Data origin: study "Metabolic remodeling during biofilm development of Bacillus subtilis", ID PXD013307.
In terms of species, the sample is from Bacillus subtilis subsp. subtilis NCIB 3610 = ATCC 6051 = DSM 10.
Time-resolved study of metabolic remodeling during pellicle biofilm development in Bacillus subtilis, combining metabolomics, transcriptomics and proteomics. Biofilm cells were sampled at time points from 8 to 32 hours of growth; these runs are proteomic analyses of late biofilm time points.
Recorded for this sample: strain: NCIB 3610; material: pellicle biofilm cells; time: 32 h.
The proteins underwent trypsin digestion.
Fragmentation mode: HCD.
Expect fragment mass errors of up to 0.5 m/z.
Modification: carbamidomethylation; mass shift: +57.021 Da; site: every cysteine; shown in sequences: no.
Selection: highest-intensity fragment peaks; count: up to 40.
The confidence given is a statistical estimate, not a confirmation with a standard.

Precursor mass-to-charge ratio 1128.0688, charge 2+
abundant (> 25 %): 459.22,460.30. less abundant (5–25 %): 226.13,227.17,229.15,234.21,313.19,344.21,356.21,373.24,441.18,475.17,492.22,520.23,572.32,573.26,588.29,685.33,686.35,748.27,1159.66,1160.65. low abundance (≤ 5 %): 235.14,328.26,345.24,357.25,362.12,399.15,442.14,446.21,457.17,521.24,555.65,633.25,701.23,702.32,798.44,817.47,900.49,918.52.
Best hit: LDFSGLDTSCPYTLLLPQSK [99%]
Formula: C101H159N23O33S
Backbone bonds with an ion: 11 of 19
Source protein: Uncharacterized aromatic compound monooxygenase YhjG (yhjG, O07561)
Position in protein: 84-103
Taxon: Bacillus subtilis
Order not fixed by the main ion series: L1-D2, F3-G5, T8-C10, P11-T13, S19-K20
Marked peaks: 459.22 is y4, 460.30 is y4 isotope, 572.32 is y5, 1159.66 is y10, 520.23 is b5, 685.33 is y6, 234.21 is y2, 573.26 is y5 isotope, 441.18 is y4-H2O, 229.15 is b2, 492.22 is a5, 344.21 is y3-H2O, 748.27 is b7, 798.44 is y7, 362.12 is y3, 633.25 is b6, 521.24 is b5 isotope, 918.52 is b9-H2O, 446.21 is b4-NH3